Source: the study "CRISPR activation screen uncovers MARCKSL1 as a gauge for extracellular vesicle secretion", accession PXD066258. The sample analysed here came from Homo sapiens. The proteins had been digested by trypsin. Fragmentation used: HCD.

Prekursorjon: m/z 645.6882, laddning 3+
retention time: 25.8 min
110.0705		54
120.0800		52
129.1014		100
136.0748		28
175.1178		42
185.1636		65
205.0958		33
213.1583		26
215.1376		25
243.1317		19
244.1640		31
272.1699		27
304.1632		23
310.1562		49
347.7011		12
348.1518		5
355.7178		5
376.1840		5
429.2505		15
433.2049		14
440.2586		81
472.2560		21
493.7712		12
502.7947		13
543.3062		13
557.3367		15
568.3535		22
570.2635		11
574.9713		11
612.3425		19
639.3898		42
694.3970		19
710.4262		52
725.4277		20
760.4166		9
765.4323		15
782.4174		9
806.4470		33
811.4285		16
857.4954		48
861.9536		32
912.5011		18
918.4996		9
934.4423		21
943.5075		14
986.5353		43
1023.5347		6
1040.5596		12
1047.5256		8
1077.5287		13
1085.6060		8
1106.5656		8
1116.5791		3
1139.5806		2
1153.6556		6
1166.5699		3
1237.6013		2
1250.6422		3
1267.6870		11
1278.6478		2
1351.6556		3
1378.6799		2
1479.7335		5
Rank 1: VLTK[Biotin]NIQFAHANKPK (prob. 0.90)
Mods: biotinylation on K4; Calculated monoisotopic mass: 1934.0560 Da; Mass error: -6.8 ppm; Intensity explained: 39%; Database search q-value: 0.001; Protein: Elongin-A (ELOA, Q14241); Protein's organism: Homo sapiens; Order not shown by the fragments: A11-K13, P14-K15
Identified fragments:
y1-H2O 129.1014
a2 185.1636
immonium H 110.0705
immonium F 120.0800
y13^2+ 861.9536
y2 244.1640
b2 213.1583
y6 694.3970
y8 912.5011
y12^2+ 811.4285
y5 557.3367
y7 765.4323
y9 1040.5596
y6^2+ 347.7011
y13^3+ 574.9713
y11 1267.6870
int. TK[Biotin]N 570.2635
b5 782.4174
y14^2+ 918.4996
y9-NH3 1023.5347